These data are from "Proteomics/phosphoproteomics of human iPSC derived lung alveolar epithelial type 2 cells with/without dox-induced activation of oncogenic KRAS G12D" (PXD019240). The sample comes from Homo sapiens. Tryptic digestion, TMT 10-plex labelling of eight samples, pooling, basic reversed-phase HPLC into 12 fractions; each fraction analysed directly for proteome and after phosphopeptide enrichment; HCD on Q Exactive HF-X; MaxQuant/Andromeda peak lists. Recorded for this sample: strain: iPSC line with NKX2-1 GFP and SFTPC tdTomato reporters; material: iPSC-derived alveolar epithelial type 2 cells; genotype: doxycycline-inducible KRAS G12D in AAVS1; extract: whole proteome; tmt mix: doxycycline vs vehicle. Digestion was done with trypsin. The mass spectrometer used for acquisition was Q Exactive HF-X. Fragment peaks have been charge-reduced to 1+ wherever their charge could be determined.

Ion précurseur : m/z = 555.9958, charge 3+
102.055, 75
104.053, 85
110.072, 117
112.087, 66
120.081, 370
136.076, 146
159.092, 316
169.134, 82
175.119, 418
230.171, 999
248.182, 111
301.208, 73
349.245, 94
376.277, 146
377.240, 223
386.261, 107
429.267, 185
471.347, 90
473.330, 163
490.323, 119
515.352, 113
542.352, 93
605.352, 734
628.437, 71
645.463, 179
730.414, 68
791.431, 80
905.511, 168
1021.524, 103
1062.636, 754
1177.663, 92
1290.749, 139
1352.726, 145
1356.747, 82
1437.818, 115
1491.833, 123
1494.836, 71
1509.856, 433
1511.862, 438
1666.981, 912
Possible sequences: {"(tmt)-FLDWTELK(tmt)R": 0.99}
Formula: C73[13C]8H126N16[15N]2O19
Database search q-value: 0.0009
Protein: Supervillin (SVIL, O95425)
Protein positions: 1679-1687
Protein's organism: Homo sapiens
Precursor neutral mass: 1664.966 Da
Residues whose order the peaks leave open: T5-E6, L7-K8
Peak annotations: 102.055 [imm E] | 112.087 [imm R-NH3] | 120.081 [imm F] | 159.092 [imm W] | 175.119 [y1] | 230.171 [tag ion] | 349.245 [a1] | 377.240 [b1] | 490.323 [b2] | 515.352 [y2-NH3] | 605.352 [b3] | 628.437 [y3-NH3] | 645.463 [y3] | 791.431 [b4] | 1021.524 [b6]